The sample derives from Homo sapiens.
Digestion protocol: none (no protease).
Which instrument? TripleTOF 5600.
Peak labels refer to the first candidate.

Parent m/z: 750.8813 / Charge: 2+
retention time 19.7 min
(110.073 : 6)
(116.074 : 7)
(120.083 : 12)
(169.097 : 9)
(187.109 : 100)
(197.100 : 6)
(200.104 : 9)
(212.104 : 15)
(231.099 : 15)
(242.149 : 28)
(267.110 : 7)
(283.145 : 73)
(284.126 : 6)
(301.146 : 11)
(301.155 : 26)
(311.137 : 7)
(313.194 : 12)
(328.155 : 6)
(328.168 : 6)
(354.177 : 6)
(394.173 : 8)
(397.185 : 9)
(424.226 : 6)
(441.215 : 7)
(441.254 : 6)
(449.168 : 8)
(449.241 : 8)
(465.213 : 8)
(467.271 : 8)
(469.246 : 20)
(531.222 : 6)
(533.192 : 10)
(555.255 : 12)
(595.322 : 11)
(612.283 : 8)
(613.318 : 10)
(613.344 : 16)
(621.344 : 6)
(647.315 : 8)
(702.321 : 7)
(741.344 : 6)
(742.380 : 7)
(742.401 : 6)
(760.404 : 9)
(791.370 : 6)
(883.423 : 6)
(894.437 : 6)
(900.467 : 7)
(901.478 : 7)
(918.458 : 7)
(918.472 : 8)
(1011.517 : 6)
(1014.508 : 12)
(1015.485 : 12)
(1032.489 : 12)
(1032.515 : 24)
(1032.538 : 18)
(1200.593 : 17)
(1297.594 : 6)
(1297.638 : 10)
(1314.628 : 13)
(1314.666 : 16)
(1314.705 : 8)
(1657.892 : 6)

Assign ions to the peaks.
187.109	y2
301.155	y3
469.246	y5
741.344	y8
242.149	b2
313.194	b3
441.254	b4
613.318	b6
760.404	b7
918.472	b9
1032.515	b10
1200.593	b12
1314.628	b13
169.097	y2-H2O
283.145	y3-H2O
284.126	y3-NH3
354.177	y4-H2O
424.226	b4-NH3
595.322	b6-H2O
900.467	b9-H2O
1014.508	b10-H2O
1015.485	b10-NH3
1297.638	b13-NH3
742.380	parent-NH3 2+
200.104	QA internal
212.104	NP internal
328.168	QAQ internal
397.185	NPAN internal
120.083	immonium F
901.478	b9-H2O isotope

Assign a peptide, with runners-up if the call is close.
IQAQTAFSANPANPA [99%]

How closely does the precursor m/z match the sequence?
Calculated m/z 750.8757 implies an error of +7.5 ppm.

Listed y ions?
y2, y3, y5 and y8.

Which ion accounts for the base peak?
At m/z 187.109: y2, corresponding to the last 2 residues (PA), charge 1+.